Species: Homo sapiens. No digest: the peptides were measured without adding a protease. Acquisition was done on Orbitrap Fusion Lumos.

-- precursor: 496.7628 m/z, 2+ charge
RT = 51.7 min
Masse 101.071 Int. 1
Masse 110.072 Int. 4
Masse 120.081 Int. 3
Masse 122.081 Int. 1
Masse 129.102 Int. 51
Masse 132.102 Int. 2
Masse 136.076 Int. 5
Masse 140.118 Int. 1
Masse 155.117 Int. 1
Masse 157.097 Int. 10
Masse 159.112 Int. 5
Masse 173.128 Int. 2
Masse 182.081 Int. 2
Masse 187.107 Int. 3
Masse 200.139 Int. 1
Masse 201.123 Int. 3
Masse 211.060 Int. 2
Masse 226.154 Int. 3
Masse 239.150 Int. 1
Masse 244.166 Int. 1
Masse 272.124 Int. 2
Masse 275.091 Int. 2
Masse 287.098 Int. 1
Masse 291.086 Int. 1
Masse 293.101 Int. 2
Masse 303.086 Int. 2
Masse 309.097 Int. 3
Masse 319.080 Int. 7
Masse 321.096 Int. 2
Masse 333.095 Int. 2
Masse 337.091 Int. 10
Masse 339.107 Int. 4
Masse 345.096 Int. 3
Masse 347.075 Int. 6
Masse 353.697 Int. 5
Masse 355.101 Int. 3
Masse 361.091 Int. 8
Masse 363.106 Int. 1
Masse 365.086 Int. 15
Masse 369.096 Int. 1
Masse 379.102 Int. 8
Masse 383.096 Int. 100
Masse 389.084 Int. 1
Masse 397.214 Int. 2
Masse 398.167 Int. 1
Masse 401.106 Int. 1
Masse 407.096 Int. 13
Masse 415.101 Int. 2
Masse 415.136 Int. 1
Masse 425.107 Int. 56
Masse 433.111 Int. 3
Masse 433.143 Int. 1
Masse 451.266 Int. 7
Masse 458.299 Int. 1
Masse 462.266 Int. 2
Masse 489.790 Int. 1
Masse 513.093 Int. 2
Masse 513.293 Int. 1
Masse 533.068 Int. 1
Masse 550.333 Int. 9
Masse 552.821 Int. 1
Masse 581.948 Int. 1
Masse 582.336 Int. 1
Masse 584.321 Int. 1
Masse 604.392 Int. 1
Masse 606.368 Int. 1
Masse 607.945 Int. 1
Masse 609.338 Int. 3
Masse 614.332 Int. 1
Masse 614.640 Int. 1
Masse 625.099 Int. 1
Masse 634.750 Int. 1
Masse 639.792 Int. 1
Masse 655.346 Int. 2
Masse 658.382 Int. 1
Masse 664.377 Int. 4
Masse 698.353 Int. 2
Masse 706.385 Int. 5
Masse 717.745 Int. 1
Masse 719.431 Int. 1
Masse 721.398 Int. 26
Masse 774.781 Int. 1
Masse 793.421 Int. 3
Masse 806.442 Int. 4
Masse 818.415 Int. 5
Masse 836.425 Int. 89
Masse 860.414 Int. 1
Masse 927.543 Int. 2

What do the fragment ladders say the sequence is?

The precursor has m/z 496.7628 and charge 2+, which gives a neutral mass of 991.511 Da.

y ladder, starting at 19.018 for water plus a proton, read from the C-terminus:
y1 182.081: +163.063 = Y
y3 451.266: +269.185 = tentatively L/I + R, order unknown
y4 550.333: +99.067 = V
y5 664.377: +114.044 = N
y6 721.398: +57.021 = G
y7 836.425: +115.027 = D
Intact peptide (MH+) less the final y ion: 156.09 = tentatively R, or G + V, order unknown

b ions in order from the N-terminus, measured from a proton (1.007):
b? 157.097: +156.090 = tentatively R, or G + V, order unknown
b? 272.124: +115.027 = D
b? 698.353: +426.229 = an open gap
How far from the last b ion to MH+ minus water? 276.15 = tentatively L/I + Y, order unknown

Joining the ladders at b 698.353 and y 451.266: 156.09 = R
Joining the ladders at b 698.353 and y 182.081: 113.09 = L/I

Reading, N- to C-terminus: <156.090>DGNVRLY (unresolved stretches are given as masses). Each L may be isoleucine.

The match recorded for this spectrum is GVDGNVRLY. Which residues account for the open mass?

- GV: calculated 156.090, observed 156.090
Its calculated mass is 991.509 Da, and the precursor gives 991.511.

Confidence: 99%
Annotation: 836.425: y7, 129.102: a2, 721.398: y6, 157.097: b2, 550.333: y4, 451.266: y3, 136.076: immonium Y, 818.415: y7-H2O, 664.377: y5, 182.081: y1, 272.124: b3, 397.214: b8-H2O++, 698.353: b7, 287.098: int. DGN